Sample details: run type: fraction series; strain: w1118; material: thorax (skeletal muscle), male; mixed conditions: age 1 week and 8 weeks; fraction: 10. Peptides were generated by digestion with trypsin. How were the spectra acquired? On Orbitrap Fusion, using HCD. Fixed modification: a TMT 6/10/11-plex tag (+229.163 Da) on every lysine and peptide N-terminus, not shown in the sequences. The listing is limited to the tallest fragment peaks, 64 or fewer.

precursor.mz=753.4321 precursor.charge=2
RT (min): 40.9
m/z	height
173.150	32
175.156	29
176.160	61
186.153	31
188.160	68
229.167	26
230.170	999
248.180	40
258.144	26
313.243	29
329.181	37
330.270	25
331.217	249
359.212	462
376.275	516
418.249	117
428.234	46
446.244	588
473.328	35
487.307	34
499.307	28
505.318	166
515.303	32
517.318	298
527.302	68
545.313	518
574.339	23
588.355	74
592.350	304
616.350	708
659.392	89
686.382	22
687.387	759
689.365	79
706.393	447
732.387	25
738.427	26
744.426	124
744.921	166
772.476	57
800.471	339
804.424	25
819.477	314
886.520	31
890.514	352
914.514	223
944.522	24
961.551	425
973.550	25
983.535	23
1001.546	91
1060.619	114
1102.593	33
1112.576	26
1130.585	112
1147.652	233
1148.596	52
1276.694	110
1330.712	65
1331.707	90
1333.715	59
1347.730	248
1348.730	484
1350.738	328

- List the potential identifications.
  - ESVAALNSEK (confident, 99%)

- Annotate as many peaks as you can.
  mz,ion
376.275,y1
505.318,y2
592.350,y3
706.393,y4
819.477,y5
890.514,y6
961.551,y7
1060.619,y8
1147.652,y9
359.212,b1
446.244,b2
545.313,b3
616.350,b4
687.387,b5
800.471,b6
914.514,b7
1001.546,b8
1130.585,b9
487.307,y2-18
574.339,y3-18
689.365,y4-17
944.522,y7-17
428.234,b2-18
527.302,b3-18
983.535,b8-18
1112.576,b9-18
331.217,a1
418.249,a2
517.318,a3
588.355,a4
659.392,a5
772.476,a6
886.520,a7
973.550,a8
1102.593,a9
744.426,precursor-18^2
744.921,precursor-17^2
258.144,internal SVA
329.181,internal SVAA
230.170,intact tag